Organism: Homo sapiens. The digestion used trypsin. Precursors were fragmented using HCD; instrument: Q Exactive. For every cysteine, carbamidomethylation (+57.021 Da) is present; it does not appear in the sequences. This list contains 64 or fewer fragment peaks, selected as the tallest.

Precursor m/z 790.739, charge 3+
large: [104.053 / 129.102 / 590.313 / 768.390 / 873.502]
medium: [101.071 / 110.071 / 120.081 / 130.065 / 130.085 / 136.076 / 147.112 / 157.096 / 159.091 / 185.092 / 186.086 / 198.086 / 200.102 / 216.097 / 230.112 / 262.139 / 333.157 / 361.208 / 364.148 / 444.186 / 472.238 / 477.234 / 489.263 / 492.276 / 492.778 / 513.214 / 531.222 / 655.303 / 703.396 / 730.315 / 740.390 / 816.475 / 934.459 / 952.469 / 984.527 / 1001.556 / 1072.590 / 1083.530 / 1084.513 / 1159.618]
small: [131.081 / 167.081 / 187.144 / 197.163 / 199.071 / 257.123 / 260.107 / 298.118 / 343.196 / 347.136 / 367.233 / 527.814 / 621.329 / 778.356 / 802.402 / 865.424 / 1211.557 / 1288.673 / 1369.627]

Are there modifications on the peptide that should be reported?
Nope.

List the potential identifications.
KYSEFLPSMQSAQGLITQVDK
Estimated probability: 0.99

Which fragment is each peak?
y8+ 873.502, b6+ 768.390, y5+ 590.313, imm M 104.053, y1-H2O+ 129.102, imm F 120.081, imm Q 101.071, y6+ 703.396, y3+ 361.208, y2+ 262.139, b8+ 952.469, internal-PSMQ 444.186, y9+ 1001.556, y1+ 147.112, b9+ 1083.530, imm Y 136.076, y11+ 1159.618, y9-NH3+ 984.527, internal-PS 185.092, a6+ 740.390, y10+ 1072.590, b8-H2O+ 934.459, internal-TQ 230.112, b5+ 655.303, y7+ 816.475, internal-SEF 364.148, internal-SEFL 477.234, internal-QS-H2O 198.086, y9-NH3++ 492.778, y4+ 489.263, internal-PS-CO 157.096, internal-QS 216.097, internal-AQ 200.102, y4-NH3+ 472.238, y9-H2O++ 492.276, internal-PSMQS 531.222, y1-NH3+ 130.085, internal-QG 186.086, internal-PS-H2O 167.081, internal-SMQ 347.136, b10+ 1211.557, b12+ 1369.627, y3-H2O+ 343.196, b7+ 865.424, internal-MQ 260.107, internal-AQG 257.123

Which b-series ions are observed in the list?
b5, b6, b7, b8, b9, b10 and b12.

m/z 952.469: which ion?
The annotation at m/z 952.469 is b8+, which stands for the first 8 residues (KYSEFLPS), charge 1+.